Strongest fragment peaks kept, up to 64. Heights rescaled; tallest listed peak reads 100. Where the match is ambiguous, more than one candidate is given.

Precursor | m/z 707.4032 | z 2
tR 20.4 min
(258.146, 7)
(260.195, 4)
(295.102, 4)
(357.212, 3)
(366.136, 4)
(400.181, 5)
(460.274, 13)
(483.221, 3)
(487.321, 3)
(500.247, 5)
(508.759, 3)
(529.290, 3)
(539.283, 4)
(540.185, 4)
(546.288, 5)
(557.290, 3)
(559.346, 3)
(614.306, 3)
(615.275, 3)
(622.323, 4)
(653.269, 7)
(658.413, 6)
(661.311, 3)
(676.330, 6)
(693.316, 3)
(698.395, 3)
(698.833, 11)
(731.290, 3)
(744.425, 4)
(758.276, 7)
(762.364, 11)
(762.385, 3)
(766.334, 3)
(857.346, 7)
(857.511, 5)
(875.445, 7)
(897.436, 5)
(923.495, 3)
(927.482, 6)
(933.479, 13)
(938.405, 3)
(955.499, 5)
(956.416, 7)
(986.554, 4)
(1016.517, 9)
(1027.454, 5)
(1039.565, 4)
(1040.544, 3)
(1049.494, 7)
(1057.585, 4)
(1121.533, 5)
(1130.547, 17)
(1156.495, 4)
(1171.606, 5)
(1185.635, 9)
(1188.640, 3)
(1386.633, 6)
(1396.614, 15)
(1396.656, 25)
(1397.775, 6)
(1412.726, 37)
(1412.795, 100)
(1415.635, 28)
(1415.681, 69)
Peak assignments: {"b3": 357.212, "y4": 487.321, "y9++": 529.290, "b5-H2O": 539.283, "b5": 557.290, "precursor-H2O++": 698.395, "y6": 744.425, "y7": 857.511, "b8": 927.482, "y8": 986.554, "y9-H2O": 1039.565, "b9": 1040.544, "y9": 1057.585}
Suggested sequence: KVEAQ[Deamidated]LQELQVK (fair)

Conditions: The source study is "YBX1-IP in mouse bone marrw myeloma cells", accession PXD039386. Organism of origin: Mus musculus. Conditions of this sample: material: bone marrow myeloma cells; treatment: immunoprecipitation with anti-YBX1 antibody; extract: YBX1 immunoprecipitate, in-gel trypsin digest. The protease used was trypsin. Run on Q Exactive HF, fragmented with CID.